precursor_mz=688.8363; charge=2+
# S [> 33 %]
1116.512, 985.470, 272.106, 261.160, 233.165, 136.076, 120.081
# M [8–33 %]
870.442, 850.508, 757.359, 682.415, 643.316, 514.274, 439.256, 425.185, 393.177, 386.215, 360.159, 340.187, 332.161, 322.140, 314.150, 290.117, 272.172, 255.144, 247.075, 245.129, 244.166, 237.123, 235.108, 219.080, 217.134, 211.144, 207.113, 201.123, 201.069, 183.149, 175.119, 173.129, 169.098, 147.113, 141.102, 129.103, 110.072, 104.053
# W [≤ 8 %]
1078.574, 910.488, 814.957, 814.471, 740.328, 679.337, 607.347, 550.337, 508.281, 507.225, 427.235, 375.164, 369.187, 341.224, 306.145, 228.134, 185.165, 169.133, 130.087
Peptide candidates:
1) FLMDLNEQNPR (confidence 0.99)
PTMs: none; Formula: C59H93N17O19S; Theoretical neutral mass: 1375.6554 Da; Share of listed intensity explained: 49%; From protein: Serum paraoxonase/lactonase 3 (PON3, Q15166); Protein positions: 86-96; Protein's organism: Homo sapiens; Observed mass: 1375.658 Da; Order not shown by the fragments: F1-L2
Peak identities:
ion	m/z
y1	175.119
y2	272.172
y3	386.215
y4	514.274
y5	643.316
y6	757.359
y7	870.442
y8	985.470
y9	1116.512
b2	261.160
b4	507.225
y2-NH3	255.144
y3-NH3	369.187
y6-NH3	740.328
a2	233.165
internal MD-CO	219.080
internal LN	228.134
internal MD	247.075
internal LMD	360.159
imm M	104.053
imm F	120.081

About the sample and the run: The specimen is from Homo sapiens. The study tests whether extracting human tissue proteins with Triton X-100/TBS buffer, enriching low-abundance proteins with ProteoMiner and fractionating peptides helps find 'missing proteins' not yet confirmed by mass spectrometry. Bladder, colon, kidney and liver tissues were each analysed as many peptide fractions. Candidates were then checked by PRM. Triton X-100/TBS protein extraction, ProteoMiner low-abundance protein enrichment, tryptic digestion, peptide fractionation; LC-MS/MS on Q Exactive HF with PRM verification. Experimental condition: material: liver tissue; method: LC-MS/MS, Q Exactive HF. The technique used to fragment the peptides was HCD.